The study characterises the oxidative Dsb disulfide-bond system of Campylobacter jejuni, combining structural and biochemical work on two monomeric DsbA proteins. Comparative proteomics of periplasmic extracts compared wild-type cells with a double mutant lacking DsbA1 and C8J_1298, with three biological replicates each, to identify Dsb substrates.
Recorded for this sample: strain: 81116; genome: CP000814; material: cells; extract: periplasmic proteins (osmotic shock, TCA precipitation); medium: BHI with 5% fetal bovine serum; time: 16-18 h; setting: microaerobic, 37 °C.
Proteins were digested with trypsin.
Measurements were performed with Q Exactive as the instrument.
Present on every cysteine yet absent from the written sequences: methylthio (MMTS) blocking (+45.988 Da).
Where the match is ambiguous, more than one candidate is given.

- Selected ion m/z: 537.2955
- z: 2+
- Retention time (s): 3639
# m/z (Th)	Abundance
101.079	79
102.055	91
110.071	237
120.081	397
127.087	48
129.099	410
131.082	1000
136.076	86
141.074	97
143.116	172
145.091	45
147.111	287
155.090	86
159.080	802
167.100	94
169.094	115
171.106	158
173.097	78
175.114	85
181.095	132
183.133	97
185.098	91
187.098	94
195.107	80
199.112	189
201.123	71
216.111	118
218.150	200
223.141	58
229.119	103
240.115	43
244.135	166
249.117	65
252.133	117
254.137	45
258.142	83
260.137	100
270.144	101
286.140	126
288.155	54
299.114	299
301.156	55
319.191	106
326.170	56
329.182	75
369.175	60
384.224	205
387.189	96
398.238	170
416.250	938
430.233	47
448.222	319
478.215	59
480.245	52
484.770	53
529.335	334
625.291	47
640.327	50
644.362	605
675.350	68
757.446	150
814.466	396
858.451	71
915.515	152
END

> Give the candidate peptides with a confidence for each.
SATGIDLPTAK - 99%

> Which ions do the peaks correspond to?
131.082 = a2; 147.111 = y1; 201.123 = y2-NH3; 218.150 = y2; 229.119 = int ID; 252.133 = int PTA-H2O; 270.144 = int PTA; 286.140 = int GID; 326.170 = int DLP; 387.189 = int TGID; 398.238 = y4-H2O; 416.250 = y4; 430.233 = b5; 484.770 = y10-H2O(2+); 529.335 = y5; 640.327 = b7-H2O; 644.362 = y6; 757.446 = y7; 814.466 = y8; 915.515 = y9